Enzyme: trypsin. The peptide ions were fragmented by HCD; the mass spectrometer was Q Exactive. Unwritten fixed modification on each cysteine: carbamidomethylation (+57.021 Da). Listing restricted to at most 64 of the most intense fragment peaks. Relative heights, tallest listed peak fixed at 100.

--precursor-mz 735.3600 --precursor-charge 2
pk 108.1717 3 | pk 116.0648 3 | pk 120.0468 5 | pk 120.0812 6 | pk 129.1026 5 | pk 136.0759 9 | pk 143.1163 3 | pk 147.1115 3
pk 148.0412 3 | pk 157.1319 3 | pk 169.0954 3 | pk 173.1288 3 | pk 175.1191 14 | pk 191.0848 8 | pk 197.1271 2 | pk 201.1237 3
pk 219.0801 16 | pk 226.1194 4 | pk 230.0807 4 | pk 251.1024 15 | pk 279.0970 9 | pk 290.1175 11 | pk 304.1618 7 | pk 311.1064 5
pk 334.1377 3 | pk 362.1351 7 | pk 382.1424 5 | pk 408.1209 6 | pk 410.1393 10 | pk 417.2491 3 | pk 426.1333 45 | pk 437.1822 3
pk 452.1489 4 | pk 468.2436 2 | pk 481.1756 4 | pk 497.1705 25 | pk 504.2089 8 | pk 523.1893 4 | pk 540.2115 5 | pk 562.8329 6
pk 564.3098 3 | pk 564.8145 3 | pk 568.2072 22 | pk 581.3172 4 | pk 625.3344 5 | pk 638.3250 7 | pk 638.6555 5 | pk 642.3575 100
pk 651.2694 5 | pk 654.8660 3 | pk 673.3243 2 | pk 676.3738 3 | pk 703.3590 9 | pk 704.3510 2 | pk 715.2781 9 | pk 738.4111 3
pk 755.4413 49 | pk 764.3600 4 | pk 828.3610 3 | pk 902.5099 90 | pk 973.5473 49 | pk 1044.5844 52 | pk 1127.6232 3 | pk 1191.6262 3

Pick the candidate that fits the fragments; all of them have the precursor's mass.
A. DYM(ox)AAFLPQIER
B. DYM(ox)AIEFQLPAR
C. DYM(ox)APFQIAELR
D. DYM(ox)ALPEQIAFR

DYM(ox)AAFLPQIER (A).

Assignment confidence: near certain
Ion assignments: imm F 120.0812; imm Y 136.0759; y1 175.1191; internal M(ox)A-28 191.0848; internal M(ox)A 219.0801; internal PQ 226.1194; a2 251.1024; b2 279.0970; internal M(ox)AA 290.1175; y2 304.1618; internal YM(ox) 311.1064; b3-64 362.1351; internal YM(ox)A 382.1424; b3-18 408.1209; y3 417.2491; b3 426.1333; internal M(ox)AAF 437.1822; internal PQIE 468.2436; b4 497.1705; b5-64 504.2089; a5 540.2115; b5 568.2072; y5-17 625.3344; y5 642.3575; p-64(2+) 703.3590; b6 715.2781; y6-17 738.4111; y6 755.4413; b7-64 764.3600; b7 828.3610; y7 902.5099; y8 973.5473; y9 1044.5844; y10-64 1127.6232; y10 1191.6262